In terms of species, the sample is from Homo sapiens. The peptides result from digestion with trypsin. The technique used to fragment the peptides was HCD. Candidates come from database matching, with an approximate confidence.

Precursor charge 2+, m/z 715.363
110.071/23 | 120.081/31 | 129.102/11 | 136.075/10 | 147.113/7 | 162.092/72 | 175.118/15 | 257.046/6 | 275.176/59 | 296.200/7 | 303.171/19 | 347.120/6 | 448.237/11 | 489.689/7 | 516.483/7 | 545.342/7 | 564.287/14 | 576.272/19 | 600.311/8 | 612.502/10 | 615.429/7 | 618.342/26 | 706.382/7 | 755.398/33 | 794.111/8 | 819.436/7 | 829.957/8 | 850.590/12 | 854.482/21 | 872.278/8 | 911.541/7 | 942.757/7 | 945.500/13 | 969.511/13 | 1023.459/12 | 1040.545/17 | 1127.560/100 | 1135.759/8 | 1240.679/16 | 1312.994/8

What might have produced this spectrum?
[Acetyl]-FISADVHGIWSR
Est. probability: 99%

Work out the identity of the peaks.
immonium H (110.07); immonium F (120.08); a1 (162.09); y1 (175.12); a2 (275.18); b2 (303.17); y3 (448.24); y10++ (564.29); b5 (576.27); y5 (618.34); y6 (755.40); y7 (854.48); y8 (969.51); y9 (1040.55); y10 (1127.56)

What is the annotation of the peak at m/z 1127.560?
m/z 1127.560 is due to y10, that is, the last 10 residues (SADVHGIWSR), charge 1+.

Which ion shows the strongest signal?
The m/z 1127.560 peak is y10, meaning the last 10 residues (SADVHGIWSR), charge 1+.